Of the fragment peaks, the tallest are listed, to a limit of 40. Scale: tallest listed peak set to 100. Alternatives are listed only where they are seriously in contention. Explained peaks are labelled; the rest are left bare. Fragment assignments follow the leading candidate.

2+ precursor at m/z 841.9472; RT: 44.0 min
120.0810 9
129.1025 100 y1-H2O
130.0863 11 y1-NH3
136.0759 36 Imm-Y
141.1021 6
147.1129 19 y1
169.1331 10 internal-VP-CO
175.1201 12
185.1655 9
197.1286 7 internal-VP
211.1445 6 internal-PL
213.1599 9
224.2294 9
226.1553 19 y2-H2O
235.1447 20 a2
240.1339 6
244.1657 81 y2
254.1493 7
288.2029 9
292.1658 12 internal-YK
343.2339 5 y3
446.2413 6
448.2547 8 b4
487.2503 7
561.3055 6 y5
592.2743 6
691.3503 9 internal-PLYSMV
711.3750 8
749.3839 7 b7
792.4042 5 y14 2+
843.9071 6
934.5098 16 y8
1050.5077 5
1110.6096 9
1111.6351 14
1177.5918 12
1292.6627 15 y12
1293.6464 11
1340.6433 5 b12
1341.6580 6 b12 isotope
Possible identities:
#1 VYKGTAEPLYSMVPK, probability 99%
Precursor error: +2.9 ppm; Share of listed intensity explained: 72%; Bond coverage: 8 of 14; Source protein: ABC transporter substrate-binding protein (OGH68_05380, A0ABY6I5C6); Observed mass: 1681.880 Da; Order not fixed by the main ion series: Y2-K3, T5-E7, P8-Y10, S11-M12

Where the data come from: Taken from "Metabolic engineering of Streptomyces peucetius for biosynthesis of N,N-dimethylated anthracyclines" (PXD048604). Source organism: Streptomyces peucetius subsp. caesius. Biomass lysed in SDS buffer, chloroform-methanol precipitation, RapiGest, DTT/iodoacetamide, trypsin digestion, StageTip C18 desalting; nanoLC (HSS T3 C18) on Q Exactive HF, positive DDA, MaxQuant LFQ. Digestion protease: trypsin. Tandem mass spectra were obtained on Q Exactive HF by means of HCD fragmentation.